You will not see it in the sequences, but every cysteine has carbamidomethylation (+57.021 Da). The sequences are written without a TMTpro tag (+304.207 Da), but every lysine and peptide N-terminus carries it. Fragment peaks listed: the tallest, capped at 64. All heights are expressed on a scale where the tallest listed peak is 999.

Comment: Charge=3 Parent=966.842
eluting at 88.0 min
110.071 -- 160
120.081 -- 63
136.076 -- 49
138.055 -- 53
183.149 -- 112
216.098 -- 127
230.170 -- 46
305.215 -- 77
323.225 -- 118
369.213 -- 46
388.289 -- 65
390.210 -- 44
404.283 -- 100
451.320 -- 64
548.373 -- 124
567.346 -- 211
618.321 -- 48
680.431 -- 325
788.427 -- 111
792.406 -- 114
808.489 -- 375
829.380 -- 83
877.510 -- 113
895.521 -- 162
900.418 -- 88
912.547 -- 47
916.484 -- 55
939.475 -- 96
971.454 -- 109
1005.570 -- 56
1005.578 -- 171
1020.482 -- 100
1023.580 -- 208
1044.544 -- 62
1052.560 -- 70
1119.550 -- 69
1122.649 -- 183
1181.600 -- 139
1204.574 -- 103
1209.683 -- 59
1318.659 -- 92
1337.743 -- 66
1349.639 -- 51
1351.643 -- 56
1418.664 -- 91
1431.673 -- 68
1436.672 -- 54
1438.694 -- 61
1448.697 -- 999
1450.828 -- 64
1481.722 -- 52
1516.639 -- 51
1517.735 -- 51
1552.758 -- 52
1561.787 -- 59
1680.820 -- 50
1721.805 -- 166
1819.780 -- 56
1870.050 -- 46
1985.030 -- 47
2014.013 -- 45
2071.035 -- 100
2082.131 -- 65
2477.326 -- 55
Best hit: VYLQSQVSQIPFCQQGLDIQSR
Conf.: 99%
Modifications: only the fixed ones; Chemical formula: C121[13C]7H205N33[15N]2O39S; Explained intensity: 56%; Bond coverage: 17 of 21; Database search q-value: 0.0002; Source protein: Sprouty-related protein with EVH-1 domain 1 (Spred1, A6HP93); Neutral mass: 2897.504 Da
Peak assignments:
110.071 -- 160 "n/a"
120.081 -- 63 "imm F"
136.076 -- 49 "imm Y"
138.055 -- 53 "n/a"
183.149 -- 112 "n/a"
216.098 -- 127 "int QS"
230.170 -- 46 "n/a"
305.215 -- 77 "cleaved tag"
323.225 -- 118 "n/a"
369.213 -- 46 "n/a"
388.289 -- 65 "n/a"
390.210 -- 44 "y3"
404.283 -- 100 "b1"
451.320 -- 64 "n/a"
548.373 -- 124 "n/a"
567.346 -- 211 "b2"
618.321 -- 48 "y5"
680.431 -- 325 "b3"
788.427 -- 111 "y7"
792.406 -- 114 "n/a"
808.489 -- 375 "b4"
829.380 -- 83 "n/a"
877.510 -- 113 "b5-H2O"
895.521 -- 162 "b5"
900.418 -- 88 "n/a"
912.547 -- 47 "n/a"
916.484 -- 55 "y8"
939.475 -- 96 "n/a"
971.454 -- 109 "n/a"
1005.570 -- 56 "b6-H2O"
1005.578 -- 171 "n/a"
1020.482 -- 100 "n/a"
1023.580 -- 208 "b6"
1044.544 -- 62 "y9"
1052.560 -- 70 "n/a"
1119.550 -- 69 "n/a"
1122.649 -- 183 "b7"
1181.600 -- 139 "n/a"
1204.574 -- 103 "y10"
1209.683 -- 59 "b8"
1318.659 -- 92 "n/a"
1337.743 -- 66 "b9"
1349.639 -- 51 "n/a"
1351.643 -- 56 "y11"
1418.664 -- 91 "n/a"
1431.673 -- 68 "y12-NH3"
1436.672 -- 54 "n/a"
1438.694 -- 61 "n/a"
1448.697 -- 999 "y12"
1450.828 -- 64 "b10"
1481.722 -- 52 "n/a"
1516.639 -- 51 "n/a"
1517.735 -- 51 "n/a"
1552.758 -- 52 "n/a"
1561.787 -- 59 "y13"
1680.820 -- 50 "n/a"
1721.805 -- 166 "n/a"
1819.780 -- 56 "n/a"
1870.050 -- 46 "n/a"
1985.030 -- 47 "n/a"
2014.013 -- 45 "n/a"
2071.035 -- 100 "n/a"
2082.131 -- 65 "n/a"
2477.326 -- 55 "n/a"

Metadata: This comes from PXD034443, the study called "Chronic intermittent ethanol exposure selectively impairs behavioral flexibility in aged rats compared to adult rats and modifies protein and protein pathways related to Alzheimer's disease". The sample was taken from Rattus norvegicus. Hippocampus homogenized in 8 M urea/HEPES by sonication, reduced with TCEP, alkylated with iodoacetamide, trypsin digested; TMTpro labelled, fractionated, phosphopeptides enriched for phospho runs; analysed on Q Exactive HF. The sample: material: hippocampus; time: young adult (8 weeks old at start); tmt mix: ethanol gavage and water gavage rats; fraction: 10. Protease for the digest: trypsin. Data acquired on Q Exactive HF.